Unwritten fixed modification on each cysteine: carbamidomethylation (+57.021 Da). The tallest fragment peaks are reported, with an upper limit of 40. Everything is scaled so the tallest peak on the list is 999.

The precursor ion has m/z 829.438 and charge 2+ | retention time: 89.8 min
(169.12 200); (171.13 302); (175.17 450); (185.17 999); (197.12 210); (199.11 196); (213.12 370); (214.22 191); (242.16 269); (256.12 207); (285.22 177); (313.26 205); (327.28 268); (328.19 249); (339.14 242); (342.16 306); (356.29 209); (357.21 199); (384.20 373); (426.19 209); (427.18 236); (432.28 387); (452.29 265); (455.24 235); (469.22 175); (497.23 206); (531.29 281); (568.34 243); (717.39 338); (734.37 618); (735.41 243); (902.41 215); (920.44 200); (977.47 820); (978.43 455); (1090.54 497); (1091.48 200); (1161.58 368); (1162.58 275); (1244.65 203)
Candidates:
1) GLAAALALGADGINMGSR	almost certain
PTMs: none; Calculated mass: 1656.8617 Da; Protein: 2-nitropropane dioxygenase NPD (MSMEI_5048, I7G701); Protein positions: 185-202; Organism: Mycolicibacterium smegmatis; Residues whose order the peaks leave open: G1-L2, A10-D11, G12-S17
Labelled peaks:
977.47	y10
734.37	y7
1090.54	y11
978.43	y10 M+1
175.17	y1
384.20	b5
1161.58	y12
717.39	y7-NH3
171.13	b2
1162.58	y12 M+1
242.16	b3
568.34	b7
735.41	y7 M+1
902.41	y9-H2O
356.29	a5
497.23	b6
313.26	b4
920.44	y9
1091.48	y11 M+1
285.22	a4
469.22	a6

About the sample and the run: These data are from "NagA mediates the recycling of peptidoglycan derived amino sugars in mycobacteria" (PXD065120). This one is from Mycolicibacterium smegmatis. Sample conditions: material: whole cells; medium: Middlebrook 7H9; time: mid-exponential phase (OD600 0.8); genotype: nagA deletion mutant. The protease used was trypsin. What were the spectra measured on? Orbitrap Fusion. Fragment m/z values are accurate only to about 0.5.